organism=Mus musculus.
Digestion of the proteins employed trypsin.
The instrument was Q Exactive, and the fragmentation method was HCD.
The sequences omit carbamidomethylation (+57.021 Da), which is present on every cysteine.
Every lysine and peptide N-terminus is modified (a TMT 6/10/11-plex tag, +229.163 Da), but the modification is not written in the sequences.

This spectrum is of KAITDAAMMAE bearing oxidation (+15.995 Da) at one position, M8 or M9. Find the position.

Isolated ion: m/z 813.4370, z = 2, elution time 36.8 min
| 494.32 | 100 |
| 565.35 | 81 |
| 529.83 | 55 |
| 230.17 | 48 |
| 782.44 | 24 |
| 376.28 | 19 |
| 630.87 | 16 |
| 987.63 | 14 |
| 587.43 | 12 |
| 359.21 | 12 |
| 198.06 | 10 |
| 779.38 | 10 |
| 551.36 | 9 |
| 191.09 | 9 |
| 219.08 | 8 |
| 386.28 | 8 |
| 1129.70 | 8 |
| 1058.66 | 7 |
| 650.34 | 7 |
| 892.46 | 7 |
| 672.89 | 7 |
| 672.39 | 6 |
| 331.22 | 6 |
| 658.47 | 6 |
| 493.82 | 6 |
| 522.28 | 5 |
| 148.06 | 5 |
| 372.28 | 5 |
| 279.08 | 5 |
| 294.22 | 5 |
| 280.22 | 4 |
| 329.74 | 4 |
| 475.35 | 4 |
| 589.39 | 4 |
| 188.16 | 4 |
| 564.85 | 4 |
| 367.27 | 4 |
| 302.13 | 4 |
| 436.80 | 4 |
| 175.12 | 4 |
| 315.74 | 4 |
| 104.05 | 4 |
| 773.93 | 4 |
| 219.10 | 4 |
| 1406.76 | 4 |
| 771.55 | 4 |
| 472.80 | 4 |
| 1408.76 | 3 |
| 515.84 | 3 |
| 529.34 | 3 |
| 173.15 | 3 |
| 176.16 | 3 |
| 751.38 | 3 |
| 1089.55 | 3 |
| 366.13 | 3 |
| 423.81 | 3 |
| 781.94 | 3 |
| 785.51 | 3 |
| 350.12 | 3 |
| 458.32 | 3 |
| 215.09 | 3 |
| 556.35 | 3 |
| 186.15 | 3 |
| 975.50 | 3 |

The site is M9: KAITDAAMM(+15.99)AE. Judged by y3 at 366.13 and b8^2 at 630.87, the fit is to M9 and not to M8.

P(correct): 99%
Peak identities: {"494.32": "b5^2", "565.35": "b7^2", "529.83": "b6^2", "230.17": "intact tag", "630.87": "b8^2", "987.63": "b5", "587.43": "b1", "191.09": "int M(+15.99)A-CO", "219.08": "int M(+15.99)A", "1129.70": "b7", "1058.66": "b6", "658.47": "b2", "148.06": "y1", "279.08": "int MM(+15.99)", "302.13": "y3-CH4SO", "104.05": "imm M", "219.10": "y2", "771.55": "b3", "366.13": "y3", "350.12": "int AMM(+15.99)", "556.35": "b7-H2O^2"}